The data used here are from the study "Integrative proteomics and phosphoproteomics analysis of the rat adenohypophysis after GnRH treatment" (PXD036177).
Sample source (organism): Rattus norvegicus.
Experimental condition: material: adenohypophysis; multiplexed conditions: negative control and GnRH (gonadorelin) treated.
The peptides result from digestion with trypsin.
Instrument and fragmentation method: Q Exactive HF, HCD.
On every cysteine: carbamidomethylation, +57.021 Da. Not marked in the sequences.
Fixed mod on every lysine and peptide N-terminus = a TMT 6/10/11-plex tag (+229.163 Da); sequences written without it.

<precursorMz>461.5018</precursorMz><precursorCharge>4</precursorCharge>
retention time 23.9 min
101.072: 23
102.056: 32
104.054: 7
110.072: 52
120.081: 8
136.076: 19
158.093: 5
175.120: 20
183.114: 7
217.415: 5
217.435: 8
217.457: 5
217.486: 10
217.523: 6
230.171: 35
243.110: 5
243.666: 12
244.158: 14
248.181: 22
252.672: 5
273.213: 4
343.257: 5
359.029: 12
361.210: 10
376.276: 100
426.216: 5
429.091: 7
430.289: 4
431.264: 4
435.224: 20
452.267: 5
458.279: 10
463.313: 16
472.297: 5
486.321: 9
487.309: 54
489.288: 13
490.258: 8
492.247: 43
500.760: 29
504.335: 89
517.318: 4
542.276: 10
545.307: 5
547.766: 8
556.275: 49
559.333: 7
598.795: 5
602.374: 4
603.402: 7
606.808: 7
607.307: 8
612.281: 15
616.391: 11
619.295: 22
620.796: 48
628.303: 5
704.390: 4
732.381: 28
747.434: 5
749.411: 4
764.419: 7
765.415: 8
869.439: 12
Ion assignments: 376.28 = y1 +K | 504.34 = y2 +Q | 252.67 = y2++ | 603.40 = y3 +V | 361.21 = b1 +M | 490.26 = b2 +E | 619.30 = b3 +E | 732.38 = b4 +L | 869.44 = b5 +H | 435.22 = b5++ | 492.25 = b6++ +N | 556.28 = b7++ +Q | 620.80 = b8++ +E | 486.32 = y2-H2O | 487.31 = y2-NH3 | 244.16 = y2-NH3++ | 426.22 = b5-H2O++ | 547.77 = b7-NH3++ | 612.28 = b8-NH3++ | 704.39 = a4 | 243.11 = int(NQ) | 101.07 = immonium Q | 102.06 = immonium E | 104.05 = immonium M | 110.07 = immonium H | 230.17 = tag ion
Assignment: MEELHNQEVQK
Confidence: almost certain, 99%
Competing matches: -
Modifications: only the fixed ones
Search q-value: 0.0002
Precursor neutral mass: 1841.978 Da
Residues the ladder does not order: none